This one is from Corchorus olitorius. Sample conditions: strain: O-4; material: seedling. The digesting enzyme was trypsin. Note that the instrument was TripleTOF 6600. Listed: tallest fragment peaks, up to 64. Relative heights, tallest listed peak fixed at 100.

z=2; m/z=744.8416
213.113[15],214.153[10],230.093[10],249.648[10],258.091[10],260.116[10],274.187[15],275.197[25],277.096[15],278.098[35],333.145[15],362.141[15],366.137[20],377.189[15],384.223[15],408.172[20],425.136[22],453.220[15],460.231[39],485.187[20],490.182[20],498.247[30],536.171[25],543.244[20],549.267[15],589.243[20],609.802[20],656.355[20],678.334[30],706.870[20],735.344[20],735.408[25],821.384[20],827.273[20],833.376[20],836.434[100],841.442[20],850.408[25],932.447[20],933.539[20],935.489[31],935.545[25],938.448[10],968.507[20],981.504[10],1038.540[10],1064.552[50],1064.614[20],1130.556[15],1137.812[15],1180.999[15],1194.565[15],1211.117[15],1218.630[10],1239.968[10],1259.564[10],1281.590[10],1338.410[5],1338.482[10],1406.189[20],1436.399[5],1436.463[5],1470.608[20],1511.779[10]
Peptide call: GGYM[Oxidation]EVTGFAADVR
Conf.: fairly confident, 90%
Modified residues: oxidation on M4; Formula: C64H97N17O22S; Calculated monoisotopic mass: 1487.6715 Da; Precursor mass error: -1.9 ppm; Explained intensity: 24%; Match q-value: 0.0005; Protein's organism: Corchorus olitorius; Neutral mass: 1487.669 Da
Fragment ions: 274.187 -> y2, 425.136 -> b4, 536.171 -> b5-18, 678.334 -> y6, 836.434 -> y8, 935.489 -> y9, 1064.552 -> y10, 1194.565 -> y11-17